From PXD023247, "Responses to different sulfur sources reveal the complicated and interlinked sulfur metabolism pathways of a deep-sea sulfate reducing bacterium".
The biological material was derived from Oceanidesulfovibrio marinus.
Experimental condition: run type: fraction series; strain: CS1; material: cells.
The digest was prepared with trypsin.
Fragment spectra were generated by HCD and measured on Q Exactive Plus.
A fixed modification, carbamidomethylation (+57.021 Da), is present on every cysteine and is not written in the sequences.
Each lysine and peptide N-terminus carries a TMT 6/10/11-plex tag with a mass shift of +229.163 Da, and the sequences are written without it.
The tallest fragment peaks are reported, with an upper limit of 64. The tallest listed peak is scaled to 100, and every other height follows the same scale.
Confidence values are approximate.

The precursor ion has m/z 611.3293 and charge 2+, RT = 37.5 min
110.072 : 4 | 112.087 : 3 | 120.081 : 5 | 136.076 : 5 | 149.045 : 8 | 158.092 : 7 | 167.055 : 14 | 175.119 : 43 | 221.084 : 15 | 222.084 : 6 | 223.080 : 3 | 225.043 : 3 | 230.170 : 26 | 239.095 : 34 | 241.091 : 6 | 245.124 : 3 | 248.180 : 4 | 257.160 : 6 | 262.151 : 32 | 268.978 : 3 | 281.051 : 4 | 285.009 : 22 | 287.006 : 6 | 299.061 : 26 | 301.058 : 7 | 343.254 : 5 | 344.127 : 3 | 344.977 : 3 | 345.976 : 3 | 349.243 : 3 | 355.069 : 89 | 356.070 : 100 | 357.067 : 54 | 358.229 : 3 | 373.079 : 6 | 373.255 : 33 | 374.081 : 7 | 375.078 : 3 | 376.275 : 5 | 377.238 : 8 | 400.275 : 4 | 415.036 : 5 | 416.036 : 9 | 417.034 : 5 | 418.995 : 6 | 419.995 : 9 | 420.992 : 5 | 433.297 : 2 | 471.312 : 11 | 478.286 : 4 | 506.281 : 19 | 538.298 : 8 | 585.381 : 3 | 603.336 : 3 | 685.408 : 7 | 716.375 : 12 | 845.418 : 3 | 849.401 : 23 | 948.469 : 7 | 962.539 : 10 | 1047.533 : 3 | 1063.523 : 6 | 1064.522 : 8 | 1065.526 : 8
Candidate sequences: {"FEPMDVVR": "99%"}
Chemical formula: C52[13C]4H89N12[15N]O15S | Monoisotopic mass: 1220.6426 Da | Precursor error: +1.2 ppm | Explained intensity: 26% | Backbone bonds with an ion: 6 of 7 | Residues whose order the peaks leave open: M4-D5
Peak annotations: 175.119 = y1 +R, 373.255 = y3 +VV, 716.375 = y6 +PMD, 845.418 = y7 +E, 377.238 = b1 +F, 506.281 = b2 +E, 603.336 = b3 +P, 849.401 = b5 +MD, 948.469 = b6 +V, 1047.533 = b7 +V, 158.092 = y1-NH3, 257.160 = y2-NH3, 349.243 = a1, 478.286 = a2, 344.127 = PMD internal, 112.087 = immonium R-NH3, 120.081 = immonium F, 230.170 = tag ion